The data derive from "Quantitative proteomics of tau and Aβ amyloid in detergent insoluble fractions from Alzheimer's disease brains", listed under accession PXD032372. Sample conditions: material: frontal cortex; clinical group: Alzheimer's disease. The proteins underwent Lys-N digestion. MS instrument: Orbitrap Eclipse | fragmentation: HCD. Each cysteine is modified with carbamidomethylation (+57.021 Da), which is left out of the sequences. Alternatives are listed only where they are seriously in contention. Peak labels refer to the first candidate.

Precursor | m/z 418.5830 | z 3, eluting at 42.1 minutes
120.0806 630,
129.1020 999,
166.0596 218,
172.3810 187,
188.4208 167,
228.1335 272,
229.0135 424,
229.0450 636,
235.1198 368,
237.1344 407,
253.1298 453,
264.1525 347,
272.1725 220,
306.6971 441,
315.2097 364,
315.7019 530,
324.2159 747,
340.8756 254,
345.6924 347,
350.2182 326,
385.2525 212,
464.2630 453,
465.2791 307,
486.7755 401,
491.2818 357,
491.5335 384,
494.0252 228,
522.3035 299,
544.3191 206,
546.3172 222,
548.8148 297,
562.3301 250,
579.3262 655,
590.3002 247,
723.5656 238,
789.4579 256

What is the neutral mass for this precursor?
It comes to 1252.727 Da, via (m/z − 1.00728) × 3.

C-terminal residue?
Proline (P).

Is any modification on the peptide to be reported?
Modifications to report: none.

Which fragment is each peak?
mz,ion
253.1298,y2 +HP
465.2791,y4 +IV
579.3262,y5 +N
129.1020,b2^2+ +KK
562.3301,b5 +FGT
789.4579,b7 +IN
235.1198,y2-H2O
544.3191,b5-H2O
350.2182,int(IVH)
464.2630,int(NIVH)
120.0806,immonium F

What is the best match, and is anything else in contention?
{"KKFGTINIVHP": 0.99}

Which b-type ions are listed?
b2, b5 and b7.

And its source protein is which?
Phosphoserine aminotransferase (PSAT1, Q9Y617), residues 116 to 126.

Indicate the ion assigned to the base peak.
The peak at m/z 129.1020 is b2^2+: the first 2 residues (KK), charge 2+.

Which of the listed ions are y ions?
y2, y4 and y5.